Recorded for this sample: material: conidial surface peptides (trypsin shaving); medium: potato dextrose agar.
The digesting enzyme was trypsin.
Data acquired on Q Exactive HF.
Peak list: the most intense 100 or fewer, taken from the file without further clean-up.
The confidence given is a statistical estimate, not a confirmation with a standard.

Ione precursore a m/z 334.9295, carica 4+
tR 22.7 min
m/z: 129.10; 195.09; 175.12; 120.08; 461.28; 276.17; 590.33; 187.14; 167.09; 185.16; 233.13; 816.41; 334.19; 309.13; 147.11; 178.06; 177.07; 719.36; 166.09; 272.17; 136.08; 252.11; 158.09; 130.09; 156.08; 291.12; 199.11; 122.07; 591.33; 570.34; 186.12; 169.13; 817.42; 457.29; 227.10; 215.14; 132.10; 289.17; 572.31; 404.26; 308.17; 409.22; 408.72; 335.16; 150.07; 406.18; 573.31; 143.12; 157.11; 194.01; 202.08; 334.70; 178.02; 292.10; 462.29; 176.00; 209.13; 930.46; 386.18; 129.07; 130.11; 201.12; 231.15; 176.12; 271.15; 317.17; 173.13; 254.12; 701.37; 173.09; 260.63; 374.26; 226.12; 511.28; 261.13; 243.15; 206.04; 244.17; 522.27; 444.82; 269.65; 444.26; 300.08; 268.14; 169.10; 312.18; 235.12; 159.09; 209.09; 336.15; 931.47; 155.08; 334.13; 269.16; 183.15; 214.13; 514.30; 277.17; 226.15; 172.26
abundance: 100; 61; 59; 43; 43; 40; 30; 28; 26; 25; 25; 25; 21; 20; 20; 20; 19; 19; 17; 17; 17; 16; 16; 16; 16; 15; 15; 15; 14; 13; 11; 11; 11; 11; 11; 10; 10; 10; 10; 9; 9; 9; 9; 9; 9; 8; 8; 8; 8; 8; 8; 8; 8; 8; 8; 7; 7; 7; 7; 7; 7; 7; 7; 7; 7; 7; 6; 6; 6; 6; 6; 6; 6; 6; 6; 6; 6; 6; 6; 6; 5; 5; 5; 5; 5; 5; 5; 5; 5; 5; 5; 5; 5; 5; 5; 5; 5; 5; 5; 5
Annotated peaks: 175.12: y1, 276.17: y2, 404.26: y3, 461.28: y4, 231.15: y4(2+), 590.33: y5, 719.36: y6, 816.41: y7, 408.72: y7(2+), 930.46: y8, 157.11: y1-H2O, 158.09: y1-NH3, 444.26: y4-NH3, 572.31: y5-H2O, 573.31: y5-NH3, 701.37: y6-H2O, 522.27: b10-H2O(2+), 185.16: a2, 308.17: int(IGH), 309.13: int(GHN), 406.18: int(GHNP), 176.12: y1 iso1, 277.17: y2 iso1, 409.22: y7(2+) iso1, 462.29: y4 iso1, 591.33: y5 iso1, 817.42: y7 iso1, 931.47: y8 iso1
Putative IDs: {"VIGHNPEEGKTR": "99%"}
Mods: none
Molecular formula: C56H93N19O19
Theoretical neutral mass: 1335.6895 Da
Error: -0.5 ppm
Matched intensity: 33%
Measured neutral mass: 1335.689 Da